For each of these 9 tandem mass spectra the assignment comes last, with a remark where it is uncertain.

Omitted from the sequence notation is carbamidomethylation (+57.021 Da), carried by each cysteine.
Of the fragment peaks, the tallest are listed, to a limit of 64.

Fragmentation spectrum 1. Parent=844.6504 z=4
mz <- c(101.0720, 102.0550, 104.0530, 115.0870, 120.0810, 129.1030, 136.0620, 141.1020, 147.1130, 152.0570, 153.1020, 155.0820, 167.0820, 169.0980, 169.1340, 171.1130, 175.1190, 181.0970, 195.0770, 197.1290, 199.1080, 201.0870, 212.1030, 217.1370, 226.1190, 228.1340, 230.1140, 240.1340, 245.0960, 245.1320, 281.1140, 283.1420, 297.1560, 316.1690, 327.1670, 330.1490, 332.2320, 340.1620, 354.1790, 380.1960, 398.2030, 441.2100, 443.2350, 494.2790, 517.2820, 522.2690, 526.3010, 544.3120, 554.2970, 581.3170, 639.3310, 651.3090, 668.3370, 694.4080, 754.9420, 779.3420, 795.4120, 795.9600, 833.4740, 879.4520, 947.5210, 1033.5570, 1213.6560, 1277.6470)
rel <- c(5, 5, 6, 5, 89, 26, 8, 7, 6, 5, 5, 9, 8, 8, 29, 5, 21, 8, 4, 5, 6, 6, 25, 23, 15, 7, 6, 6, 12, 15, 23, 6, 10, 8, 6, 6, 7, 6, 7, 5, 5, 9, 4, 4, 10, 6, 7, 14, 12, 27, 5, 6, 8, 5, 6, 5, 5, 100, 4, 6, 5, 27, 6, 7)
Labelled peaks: 175.1190 y1+, 581.3170 y5+, 694.4080 y6+, 1033.5570 y10+, 517.2820 y10++, 1277.6470 y12+, 639.3310 y12++, 327.1670 b4-H3PO4+, 441.2100 b5-H3PO4+, 554.2970 b6-H3PO4+, 668.3370 b7-H3PO4+, 101.0720 imm(Q), 104.0530 imm(M)
Top candidate: S(+79.97)GSLNINPNPAGPGAAPTMIASPM(+15.99)PGGQLPATHR (possible, 50%) or SGS(+79.97)LNINPNPAGPGAAPTMIASPM(+15.99)PGGQLPATHR (unlikely, 25%) or SGSLNINPNPAGPGAAPTMIAS(+79.97)PM(+15.99)PGGQLPATHR (unlikely, 10%)
The doubt is over which residue is modified.

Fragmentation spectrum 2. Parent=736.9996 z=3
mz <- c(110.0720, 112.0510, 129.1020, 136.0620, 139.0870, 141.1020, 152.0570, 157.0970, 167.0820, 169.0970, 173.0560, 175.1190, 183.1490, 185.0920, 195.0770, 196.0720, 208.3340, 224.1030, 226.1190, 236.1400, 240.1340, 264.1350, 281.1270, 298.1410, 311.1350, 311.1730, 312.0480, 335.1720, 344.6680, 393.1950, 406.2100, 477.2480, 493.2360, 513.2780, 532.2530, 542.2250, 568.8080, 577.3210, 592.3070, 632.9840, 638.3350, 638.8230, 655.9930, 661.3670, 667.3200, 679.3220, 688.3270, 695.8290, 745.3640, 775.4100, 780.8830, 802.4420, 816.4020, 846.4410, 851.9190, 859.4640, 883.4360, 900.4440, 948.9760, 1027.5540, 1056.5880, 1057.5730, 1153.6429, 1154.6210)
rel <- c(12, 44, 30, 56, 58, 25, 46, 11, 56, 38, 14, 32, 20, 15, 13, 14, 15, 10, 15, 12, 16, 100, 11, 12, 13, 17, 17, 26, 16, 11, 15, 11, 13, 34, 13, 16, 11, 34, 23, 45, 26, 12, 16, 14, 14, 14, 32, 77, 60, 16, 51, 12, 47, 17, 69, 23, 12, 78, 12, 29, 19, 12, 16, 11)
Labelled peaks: 661.3670 y6+, 775.4100 y7+, 846.4410 y8+, 1056.5880 y10+, 1153.6429 y11+, 577.3210 y11++, 173.0560 b2+, 129.1020 y1-H2O+, 568.8080 y11-NH3++, 745.3640 y14-NH3++
Top candidate: DGSDSPSGSVS(+79.97)PPIANGTNNKK (possible, 40%) or DGSDS(+79.97)PSGSVSPPIANGTNNKK (unlikely, 30%) or GS(+79.97)SPPAAAVGGSSAMGSSRPPSGR as its M+1 isotope (unlikely, 10%) or DGSDSPSGS(+79.97)VSPPIANGTNNKK (unlikely, 10%) or DGSDSPS(+79.97)GSVSPPIANGTNNKK (unlikely, 5%)

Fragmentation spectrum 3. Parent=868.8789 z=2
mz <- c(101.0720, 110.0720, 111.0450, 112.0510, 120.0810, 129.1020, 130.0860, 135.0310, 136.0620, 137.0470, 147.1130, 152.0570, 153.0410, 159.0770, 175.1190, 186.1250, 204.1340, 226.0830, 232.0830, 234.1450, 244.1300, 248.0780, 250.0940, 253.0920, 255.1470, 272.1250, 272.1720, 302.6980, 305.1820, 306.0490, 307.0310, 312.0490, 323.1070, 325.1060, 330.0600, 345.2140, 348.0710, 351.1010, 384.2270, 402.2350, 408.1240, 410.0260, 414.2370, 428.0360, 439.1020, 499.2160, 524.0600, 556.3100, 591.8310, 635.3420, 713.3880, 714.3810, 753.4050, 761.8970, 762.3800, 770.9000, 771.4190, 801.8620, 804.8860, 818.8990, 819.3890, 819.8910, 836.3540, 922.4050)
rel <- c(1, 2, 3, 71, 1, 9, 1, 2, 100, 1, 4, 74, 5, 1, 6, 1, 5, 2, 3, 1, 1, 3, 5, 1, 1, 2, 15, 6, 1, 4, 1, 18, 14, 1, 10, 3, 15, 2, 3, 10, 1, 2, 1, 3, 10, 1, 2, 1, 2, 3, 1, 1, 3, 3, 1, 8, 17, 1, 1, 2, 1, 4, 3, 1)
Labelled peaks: 147.1130 y1+, 204.1340 y2+, 305.1820 y3+, 402.2350 y4+, 272.1250 b3+, 129.1020 y1-H2O+, 130.0860 y1-NH3+, 186.1250 y2-H2O+, 384.2270 y4-H2O+, 556.3100 y6-H3PO4+, 714.3810 y8-H3PO4+, 762.3800 y16-H3PO4++, 499.2160 b6-H3PO4+, 244.1300 a3+, 819.8910 prec-H3PO4++
Top candidate: DGVS(+79.97)GTISKGTAT(+79.97)PTGK (possible, 45%) or DGVSGTIS(+79.97)KGTAT(+79.97)PTGK (unlikely, 15%) or DGVSGT(+79.97)ISKGTAT(+79.97)PTGK (unlikely, 15%)
The doubt is over which residue is modified.

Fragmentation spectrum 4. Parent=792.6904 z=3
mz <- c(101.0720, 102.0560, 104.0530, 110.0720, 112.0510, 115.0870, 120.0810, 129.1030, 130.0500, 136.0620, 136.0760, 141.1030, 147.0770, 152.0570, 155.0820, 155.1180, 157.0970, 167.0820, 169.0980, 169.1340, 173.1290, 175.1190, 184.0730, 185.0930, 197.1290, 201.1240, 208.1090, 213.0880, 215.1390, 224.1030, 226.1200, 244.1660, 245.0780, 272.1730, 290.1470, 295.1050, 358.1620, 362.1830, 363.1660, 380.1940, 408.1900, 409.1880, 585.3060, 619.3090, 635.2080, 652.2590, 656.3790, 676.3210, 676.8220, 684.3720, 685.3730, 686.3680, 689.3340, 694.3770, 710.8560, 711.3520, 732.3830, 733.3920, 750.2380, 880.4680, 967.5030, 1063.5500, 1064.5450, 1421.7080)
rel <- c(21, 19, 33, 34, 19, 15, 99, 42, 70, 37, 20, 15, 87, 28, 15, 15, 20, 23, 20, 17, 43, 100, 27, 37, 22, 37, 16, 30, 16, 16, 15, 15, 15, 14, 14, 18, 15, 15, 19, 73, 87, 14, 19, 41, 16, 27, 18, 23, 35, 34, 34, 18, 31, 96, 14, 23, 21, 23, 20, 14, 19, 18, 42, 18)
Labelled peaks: 147.0770 y1+, 635.2080 b5+, 750.2380 b6+, 130.0500 y1-NH3+, 685.3730 y6-H2O+, 295.1050 b3-H3PO4+, 408.1900 b4-H3PO4+, 652.2590 b6-H3PO4+, 101.0720 imm(Q), 102.0560 imm(E)
Top candidate: (-17.03)-QNS(+79.97)IEDLIPDNEELREGTIQ (probable, 85%)
Chemical formula: C96H155N26O42P
Bond coverage: 3 of 19

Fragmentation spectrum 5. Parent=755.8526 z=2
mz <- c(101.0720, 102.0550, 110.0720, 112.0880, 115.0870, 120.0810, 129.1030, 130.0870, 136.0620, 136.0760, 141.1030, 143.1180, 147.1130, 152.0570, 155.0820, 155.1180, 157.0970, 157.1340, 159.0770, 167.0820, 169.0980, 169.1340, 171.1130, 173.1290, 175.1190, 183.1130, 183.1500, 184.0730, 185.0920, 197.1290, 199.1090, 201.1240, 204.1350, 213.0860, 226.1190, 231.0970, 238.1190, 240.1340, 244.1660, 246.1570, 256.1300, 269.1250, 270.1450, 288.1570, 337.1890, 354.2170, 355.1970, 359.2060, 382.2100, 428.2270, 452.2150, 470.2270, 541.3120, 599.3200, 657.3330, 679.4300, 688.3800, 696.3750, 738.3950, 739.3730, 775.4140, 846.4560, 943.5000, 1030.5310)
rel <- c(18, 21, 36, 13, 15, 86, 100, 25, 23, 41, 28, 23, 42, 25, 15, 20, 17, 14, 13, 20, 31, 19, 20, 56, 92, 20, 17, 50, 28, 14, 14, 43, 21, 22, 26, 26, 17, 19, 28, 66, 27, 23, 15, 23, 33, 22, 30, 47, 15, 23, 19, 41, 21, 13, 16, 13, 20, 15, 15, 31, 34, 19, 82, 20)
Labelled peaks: 175.1190 y1+, 359.2060 y3+, 470.2270 b5+, 428.2270 y4-H3PO4+, 541.3120 y5-H3PO4+, 688.3800 y6-H3PO4+, 775.4140 y7-H3PO4+, 846.4560 y8-H3PO4+, 943.5000 y9-H3PO4+, 1030.5310 y10-H3PO4+, 452.2150 b5-H2O+, 155.0820 a2+, 238.1190 internal SPA-H2O, 256.1300 internal SPA, 270.1450 internal SIS-H2O, 288.1570 internal SIS, 101.0720 imm(Q), 112.0880 imm(R-NH3), 120.0810 imm(F)
Top candidate: (-17.03)-QASISPASFLS(+79.97)PSR (confident, 99%)
Chemical formula: C63H100N17O24P
Bond coverage: 3 of 13

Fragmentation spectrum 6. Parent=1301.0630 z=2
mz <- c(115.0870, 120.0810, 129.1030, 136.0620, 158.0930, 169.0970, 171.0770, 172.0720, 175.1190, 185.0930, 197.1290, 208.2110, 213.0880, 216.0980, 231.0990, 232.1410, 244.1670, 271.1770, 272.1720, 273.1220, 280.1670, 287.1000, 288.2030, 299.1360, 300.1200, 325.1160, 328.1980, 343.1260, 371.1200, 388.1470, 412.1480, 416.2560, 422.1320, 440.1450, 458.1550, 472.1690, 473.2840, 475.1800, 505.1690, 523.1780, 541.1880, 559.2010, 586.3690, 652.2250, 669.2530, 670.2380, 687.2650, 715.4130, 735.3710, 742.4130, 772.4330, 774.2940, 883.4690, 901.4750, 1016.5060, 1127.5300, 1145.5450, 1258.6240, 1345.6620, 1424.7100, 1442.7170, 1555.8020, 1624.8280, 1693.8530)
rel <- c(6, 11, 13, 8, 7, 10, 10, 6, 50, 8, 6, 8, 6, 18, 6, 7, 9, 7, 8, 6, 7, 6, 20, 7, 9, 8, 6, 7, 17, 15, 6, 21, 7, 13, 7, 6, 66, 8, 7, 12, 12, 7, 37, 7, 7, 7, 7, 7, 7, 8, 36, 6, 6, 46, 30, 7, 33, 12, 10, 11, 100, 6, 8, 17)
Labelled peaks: 175.1190 y1+, 288.2030 y2+, 473.2840 y4+, 586.3690 y5+, 715.4130 y6+, 772.4330 y7+, 901.4750 y8+, 1016.5060 y9+, 1145.5450 y10+, 1258.6240 y11+, 1345.6620 y12+, 1442.7170 y13+, 1555.8020 y14+, 216.0980 b2+, 273.1220 b3+, 388.1470 b4+, 475.1800 b5+, 158.0930 y1-NH3+, 271.1770 y2-NH3+, 883.4690 y8-H2O+, 1127.5300 y10-H2O+, 1424.7100 y13-H2O+, 1624.8280 y15-H3PO4+, 371.1200 b4-NH3+, 458.1550 b5-NH3+, 559.2010 b6-NH3+, 687.2650 b7-H2O+, 774.2940 b8-H2O+, 172.0720 internal NG, 185.0930 internal PS, 213.0880 internal TE-H2O, 231.0990 internal TE, 287.1000 internal NGD
Top candidate: TNGDSTESSS(+79.97)LPSLEDEGEIGQLR (possible, 55%) or TNGDSTES(+79.97)SSLPSLEDEGEIGQLR (unlikely, 30%) or TNGDSTESS(+79.97)SLPSLEDEGEIGQLR (unlikely, 10%)
The doubt is over which residue is modified.

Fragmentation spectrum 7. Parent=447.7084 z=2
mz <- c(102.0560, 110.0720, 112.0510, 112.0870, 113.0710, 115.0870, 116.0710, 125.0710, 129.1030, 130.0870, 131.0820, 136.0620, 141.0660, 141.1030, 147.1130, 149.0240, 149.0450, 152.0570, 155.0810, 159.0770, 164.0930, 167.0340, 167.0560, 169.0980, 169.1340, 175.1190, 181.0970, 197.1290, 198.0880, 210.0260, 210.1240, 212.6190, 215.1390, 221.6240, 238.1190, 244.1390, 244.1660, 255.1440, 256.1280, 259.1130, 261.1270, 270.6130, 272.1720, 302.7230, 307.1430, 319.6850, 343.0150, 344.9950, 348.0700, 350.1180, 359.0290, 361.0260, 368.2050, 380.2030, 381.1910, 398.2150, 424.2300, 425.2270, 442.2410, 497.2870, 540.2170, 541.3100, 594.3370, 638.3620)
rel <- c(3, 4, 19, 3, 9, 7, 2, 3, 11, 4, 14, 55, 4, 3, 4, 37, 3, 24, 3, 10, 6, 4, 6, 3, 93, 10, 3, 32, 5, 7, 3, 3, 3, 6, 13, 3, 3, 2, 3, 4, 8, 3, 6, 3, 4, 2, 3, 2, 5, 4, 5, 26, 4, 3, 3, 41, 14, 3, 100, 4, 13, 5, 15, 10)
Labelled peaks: 175.1190 y1+, 540.2170 y4+, 270.6130 y4++, 159.0770 b2+, 256.1280 b3+, 244.1390 y2-H3PO4+, 442.2410 y4-H3PO4+, 221.6240 y4-H3PO4++, 541.3100 y5-H3PO4+, 638.3620 y6-H3PO4+, 319.6850 y6-H3PO4++, 141.0660 b2-H2O+, 238.1190 b3-H2O+, 131.0820 a2+, 112.0870 imm(R-NH3)
Top candidate: GTPVPTS(+79.97)R (likely, 75%) or GTPVPT(+79.97)SR (unlikely, 20%)
The doubt is over which residue is modified.

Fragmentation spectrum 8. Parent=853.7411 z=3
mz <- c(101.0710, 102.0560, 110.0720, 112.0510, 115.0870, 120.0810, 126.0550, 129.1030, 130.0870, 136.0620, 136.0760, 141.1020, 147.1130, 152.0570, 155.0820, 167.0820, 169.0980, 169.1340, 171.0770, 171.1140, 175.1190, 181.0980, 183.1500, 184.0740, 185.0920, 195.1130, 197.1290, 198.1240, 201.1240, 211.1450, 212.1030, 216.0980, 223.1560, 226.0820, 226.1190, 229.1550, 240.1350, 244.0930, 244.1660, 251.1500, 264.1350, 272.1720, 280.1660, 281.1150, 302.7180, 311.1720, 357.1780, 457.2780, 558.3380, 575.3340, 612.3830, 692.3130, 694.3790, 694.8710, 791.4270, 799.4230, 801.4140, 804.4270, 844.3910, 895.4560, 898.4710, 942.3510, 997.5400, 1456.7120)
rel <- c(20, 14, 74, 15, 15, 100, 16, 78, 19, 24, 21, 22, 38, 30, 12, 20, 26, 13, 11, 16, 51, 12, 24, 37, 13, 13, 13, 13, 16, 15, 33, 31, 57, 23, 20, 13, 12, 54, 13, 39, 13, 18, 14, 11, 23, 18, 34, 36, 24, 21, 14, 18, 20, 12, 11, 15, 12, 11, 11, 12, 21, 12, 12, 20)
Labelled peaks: 147.1130 y1+, 457.2780 y4+, 694.3790 y12++, 791.4270 y14++, 129.1030 y1-H2O+, 130.0870 y1-NH3+, 229.1550 y2-NH3+, 692.3130 b6-H2O+, 101.0710 imm(Q), 120.0810 imm(F)
Top candidate: ARTT(+79.97)SLST(+79.97)PPPPNQFSLFPNVK (unlikely, 10%) or ARTTSLS(+79.97)T(+79.97)PPPPNQFSLFPNVK (unlikely, 10%) or ARTT(+79.97)S(+79.97)LSTPPPPNQFSLFPNVK (unlikely, 10%) or ARTTS(+79.97)LST(+79.97)PPPPNQFSLFPNVK (unlikely, 5%)
The doubt is over which residue is modified.

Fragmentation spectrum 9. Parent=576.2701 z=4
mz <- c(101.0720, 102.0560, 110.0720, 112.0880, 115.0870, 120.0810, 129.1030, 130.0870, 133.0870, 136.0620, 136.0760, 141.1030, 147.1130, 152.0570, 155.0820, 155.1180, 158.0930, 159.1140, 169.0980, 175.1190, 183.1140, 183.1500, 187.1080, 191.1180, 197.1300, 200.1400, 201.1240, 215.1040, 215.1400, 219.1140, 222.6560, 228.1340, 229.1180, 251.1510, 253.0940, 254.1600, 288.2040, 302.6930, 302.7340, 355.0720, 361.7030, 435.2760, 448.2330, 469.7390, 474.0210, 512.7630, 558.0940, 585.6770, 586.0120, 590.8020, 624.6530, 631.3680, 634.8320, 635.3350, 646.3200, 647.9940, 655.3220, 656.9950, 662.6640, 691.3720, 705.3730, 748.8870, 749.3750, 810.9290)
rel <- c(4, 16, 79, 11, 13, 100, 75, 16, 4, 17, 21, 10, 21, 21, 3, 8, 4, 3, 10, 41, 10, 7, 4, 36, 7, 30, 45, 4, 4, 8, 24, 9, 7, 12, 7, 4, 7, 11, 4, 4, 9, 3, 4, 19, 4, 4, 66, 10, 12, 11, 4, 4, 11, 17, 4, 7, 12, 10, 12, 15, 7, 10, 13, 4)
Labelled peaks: 175.1190 y1+, 288.2040 y2+, 222.6560 y3++, 361.7030 y5++, 469.7390 y7++, 590.8020 y9++, 655.3220 y10++, 219.1140 b2+, 158.0930 y1-NH3+, 705.3730 y5-NH3+, 646.3200 y10-H2O++, 448.2330 b8-H3PO4++, 191.1180 a2+, 102.0560 imm(E), 110.0720 imm(H), 112.0880 imm(R-NH3), 120.0810 imm(F), 136.0760 imm(Y)
Top candidate: AFNHRTS(+79.97)VEIESEYDRLR (possible, 55%) or AFNHRT(+79.97)SVEIESEYDRLR (unlikely, 35%)
The doubt is over which residue is modified.

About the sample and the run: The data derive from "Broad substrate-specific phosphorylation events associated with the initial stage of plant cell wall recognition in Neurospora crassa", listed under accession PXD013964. The specimen is from Neurospora crassa. The peptides result from digestion with trypsin. These spectra were measured on Q Exactive.